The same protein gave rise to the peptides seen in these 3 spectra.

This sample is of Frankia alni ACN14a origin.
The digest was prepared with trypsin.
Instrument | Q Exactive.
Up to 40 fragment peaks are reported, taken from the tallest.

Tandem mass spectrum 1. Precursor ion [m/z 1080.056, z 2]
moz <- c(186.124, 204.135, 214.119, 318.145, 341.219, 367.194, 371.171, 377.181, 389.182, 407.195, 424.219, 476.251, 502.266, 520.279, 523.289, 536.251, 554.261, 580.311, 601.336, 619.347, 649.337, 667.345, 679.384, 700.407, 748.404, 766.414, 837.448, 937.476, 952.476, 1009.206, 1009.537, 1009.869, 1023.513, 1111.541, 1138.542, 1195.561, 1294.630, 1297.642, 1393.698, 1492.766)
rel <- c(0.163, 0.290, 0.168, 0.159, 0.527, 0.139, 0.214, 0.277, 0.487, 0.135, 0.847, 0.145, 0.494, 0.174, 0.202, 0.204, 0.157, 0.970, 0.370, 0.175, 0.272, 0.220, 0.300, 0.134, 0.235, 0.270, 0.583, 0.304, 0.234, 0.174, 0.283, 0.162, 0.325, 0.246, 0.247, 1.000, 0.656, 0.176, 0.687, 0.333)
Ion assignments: 186.124 = y2-H2O; 204.135 = y2; 214.119 = int. GVG; 377.181 = int. GVGY; 407.195 = y4-NH3; 424.219 = y4; 523.289 = y5; 536.251 = b5-H2O; 554.261 = b5; 580.311 = y6; 649.337 = b6-H2O; 667.345 = b6; 679.384 = y7; 748.404 = b7-H2O; 766.414 = b7; 837.448 = y9; 952.476 = y10; 1023.513 = y11; 1138.542 = y12; 1195.561 = y13; 1294.630 = y14; 1393.698 = y15; 1492.766 = y16
Potential peptides:
  FSFTALVVVGDADGTVGVGYGK | 99%

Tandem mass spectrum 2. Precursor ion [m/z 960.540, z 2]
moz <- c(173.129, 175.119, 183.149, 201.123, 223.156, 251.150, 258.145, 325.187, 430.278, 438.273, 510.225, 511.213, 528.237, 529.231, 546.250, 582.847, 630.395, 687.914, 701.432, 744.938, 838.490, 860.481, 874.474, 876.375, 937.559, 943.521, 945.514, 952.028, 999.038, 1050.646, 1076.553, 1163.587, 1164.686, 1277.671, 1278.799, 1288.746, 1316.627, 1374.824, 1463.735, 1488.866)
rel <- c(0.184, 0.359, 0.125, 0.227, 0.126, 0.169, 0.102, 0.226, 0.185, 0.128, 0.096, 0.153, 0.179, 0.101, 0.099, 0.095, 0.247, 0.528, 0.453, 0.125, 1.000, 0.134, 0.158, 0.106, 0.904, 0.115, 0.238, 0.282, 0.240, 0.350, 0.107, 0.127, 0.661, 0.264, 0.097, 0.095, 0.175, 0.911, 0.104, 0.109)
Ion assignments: 173.129 = a2; 175.119 = y1; 201.123 = b2; 258.145 = b3; 325.187 = int. NPI; 430.278 = y4; 438.273 = int. PINI; 528.237 = b6-H2O; 529.231 = b6-NH3; 546.250 = b6; 582.847 = y11^2+; 630.395 = y6; 687.914 = y13^2+; 701.432 = y7; 744.938 = y14^2+; 838.490 = y8; 860.481 = y17^2+; 937.559 = y9; 952.028 = parent-NH3^2+; 1050.646 = y10; 1164.686 = y11; 1374.824 = y13; 1488.866 = y14
Potential peptides:
  SLGSSNPINIVHATVAALR | 99%

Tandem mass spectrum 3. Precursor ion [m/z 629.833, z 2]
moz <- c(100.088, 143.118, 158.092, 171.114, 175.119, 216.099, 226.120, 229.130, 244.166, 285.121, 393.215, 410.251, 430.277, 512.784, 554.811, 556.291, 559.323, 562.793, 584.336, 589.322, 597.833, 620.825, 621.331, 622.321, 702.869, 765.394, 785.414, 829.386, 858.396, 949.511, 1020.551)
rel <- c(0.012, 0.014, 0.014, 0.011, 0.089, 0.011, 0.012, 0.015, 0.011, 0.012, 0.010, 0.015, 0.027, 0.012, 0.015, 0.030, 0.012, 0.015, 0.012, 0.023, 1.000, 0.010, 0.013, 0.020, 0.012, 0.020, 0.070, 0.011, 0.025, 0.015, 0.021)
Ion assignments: 143.118 = a2; 158.092 = y1-NH3; 171.114 = b2; 175.119 = y1; 229.130 = y2-NH3; 393.215 = y7^2+; 410.251 = b4-CH4SO; 430.277 = y4; 559.323 = y5; 597.833 = parent-CH4SO^2+; 620.825 = parent-H2O^2+; 621.331 = parent-H2O^2+ iso1; 765.394 = b7-CH4SO; 785.414 = y7; 829.386 = b7; 949.511 = b9-CH4SO; 1020.551 = b10-CH4SO
Potential peptides:
  GLM[Oxidation]RPEEIAAR | 99%

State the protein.
Small ribosomal subunit protein uS5 (rpsE, Q0RRQ4).

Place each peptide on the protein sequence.
FSFTALVVVGDADGTVGVGYGK (54-75), SLGSSNPINIVHATVAALR (150-168), GLMRPEEIAAR (169-179).

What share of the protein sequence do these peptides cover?
Together they cover 52 out of 202 residues (26%).